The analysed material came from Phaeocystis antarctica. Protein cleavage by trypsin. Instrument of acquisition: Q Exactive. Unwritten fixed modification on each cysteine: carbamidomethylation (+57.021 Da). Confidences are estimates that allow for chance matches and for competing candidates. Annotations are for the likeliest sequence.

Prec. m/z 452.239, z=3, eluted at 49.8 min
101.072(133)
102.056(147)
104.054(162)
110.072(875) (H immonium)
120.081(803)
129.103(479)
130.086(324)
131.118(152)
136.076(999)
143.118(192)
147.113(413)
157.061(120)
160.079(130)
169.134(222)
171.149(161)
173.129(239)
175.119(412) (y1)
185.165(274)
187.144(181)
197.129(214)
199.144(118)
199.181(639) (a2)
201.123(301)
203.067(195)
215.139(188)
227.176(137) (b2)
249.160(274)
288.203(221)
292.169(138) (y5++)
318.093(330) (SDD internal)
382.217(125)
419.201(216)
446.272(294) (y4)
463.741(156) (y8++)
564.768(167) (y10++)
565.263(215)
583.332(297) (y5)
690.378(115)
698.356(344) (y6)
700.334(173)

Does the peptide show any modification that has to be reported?
None.

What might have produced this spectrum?
LLSDDLDHSLAR
How sure: confident, 99%

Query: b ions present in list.
b2.

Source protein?
Uncharacterized protein (PANT1444_LOCUS3506, A0A7S0E563), residues 78 to 89.

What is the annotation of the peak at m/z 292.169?
It is y5++ at m/z 292.169: the last 5 residues (HSLAR), charge 2+.